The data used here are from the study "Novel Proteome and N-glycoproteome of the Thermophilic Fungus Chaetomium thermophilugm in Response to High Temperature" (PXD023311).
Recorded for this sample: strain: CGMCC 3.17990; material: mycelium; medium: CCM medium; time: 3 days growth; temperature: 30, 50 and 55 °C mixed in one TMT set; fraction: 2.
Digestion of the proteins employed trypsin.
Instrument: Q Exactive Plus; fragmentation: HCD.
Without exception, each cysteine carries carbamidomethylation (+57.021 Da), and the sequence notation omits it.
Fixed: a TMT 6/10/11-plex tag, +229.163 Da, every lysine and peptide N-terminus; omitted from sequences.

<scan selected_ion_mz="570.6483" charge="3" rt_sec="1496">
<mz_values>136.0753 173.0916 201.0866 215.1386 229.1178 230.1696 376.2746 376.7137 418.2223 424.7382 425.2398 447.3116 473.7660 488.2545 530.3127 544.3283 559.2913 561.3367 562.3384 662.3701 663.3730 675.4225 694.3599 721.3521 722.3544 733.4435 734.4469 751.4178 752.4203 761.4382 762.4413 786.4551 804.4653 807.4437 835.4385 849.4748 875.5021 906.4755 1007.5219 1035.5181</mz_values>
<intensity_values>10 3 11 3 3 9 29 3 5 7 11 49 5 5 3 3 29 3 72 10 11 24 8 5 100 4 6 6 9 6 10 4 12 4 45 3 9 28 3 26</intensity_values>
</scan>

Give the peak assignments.
376.2746 [y1 +K] | 447.3116 [y2 +A] | 562.3384 [y3 +D] | 675.4225 [y4 +L] | 804.4653 [y5 +E] | 875.5021 [y6 +A] | 488.2545 [b2 +EE] | 559.2913 [b3 +A] | 722.3544 [b4 +Y] | 835.4385 [b5 +I] | 906.4755 [b6 +A] | 1035.5181 [b7 +E] | 544.3283 [y3-H2O] | 786.4551 [y5-H2O] | 694.3599 [a4] | 807.4437 [a5] | 1007.5219 [a7] | 173.0916 [int EA-CO] | 201.0866 [int EA] | 229.1178 [int LD] | 136.0753 [imm Y] | 230.1696 [tag ion]

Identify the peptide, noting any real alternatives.
  EEAYIAELDAK [0.99]

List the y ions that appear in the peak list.
y1, y2, y3, y4, y5 and y6.